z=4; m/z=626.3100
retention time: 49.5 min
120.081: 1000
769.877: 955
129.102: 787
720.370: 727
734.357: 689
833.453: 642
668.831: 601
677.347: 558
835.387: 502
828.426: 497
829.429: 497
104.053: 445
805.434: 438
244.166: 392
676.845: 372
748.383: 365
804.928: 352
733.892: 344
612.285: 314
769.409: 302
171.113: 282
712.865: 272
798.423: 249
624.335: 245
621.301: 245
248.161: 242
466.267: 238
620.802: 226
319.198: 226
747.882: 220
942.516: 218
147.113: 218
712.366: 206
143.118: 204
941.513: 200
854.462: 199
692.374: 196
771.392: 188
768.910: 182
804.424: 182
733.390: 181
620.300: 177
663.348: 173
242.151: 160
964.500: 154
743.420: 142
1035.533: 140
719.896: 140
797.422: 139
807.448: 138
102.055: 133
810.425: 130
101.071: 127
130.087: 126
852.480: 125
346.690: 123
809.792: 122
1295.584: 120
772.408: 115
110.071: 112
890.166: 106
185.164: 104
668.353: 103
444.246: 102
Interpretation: TFRESVLMAMIFRDMMQGNPK [90%]
Modified residues: none
Monoisotopic mass: 2501.2051 Da
Error: +2.3 ppm
Matched intensity: 46%
Observed mass: 2501.211 Da
Explained peaks:
101.07  imm Q
102.06  imm E
104.05  imm M
120.08  imm F
129.10  y1-H2O
130.09  y1-NH3
147.11  y1
244.17  y2
612.29  y10 2+
621.30  b5
668.83  y11 2+
692.37  a6
720.37  b6
734.36  y12 2+
769.88  y13 2+
833.45  b7
835.39  y14 2+
964.50  b8
1035.53  b9

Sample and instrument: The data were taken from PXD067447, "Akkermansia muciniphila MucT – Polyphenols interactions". Origin (species): Akkermansia muciniphila ATCC BAA-835. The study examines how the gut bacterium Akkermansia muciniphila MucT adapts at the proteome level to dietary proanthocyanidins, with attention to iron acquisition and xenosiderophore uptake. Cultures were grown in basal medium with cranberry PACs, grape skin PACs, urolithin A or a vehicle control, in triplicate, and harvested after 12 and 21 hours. Sample details: strain: MucT (ATCC BAA-835); material: cells; medium: basal medium; treatment: vehicle control; time: 12 h. The sample was digested using trypsin. MS2 spectra: HCD, acquired on Orbitrap Exploris 480.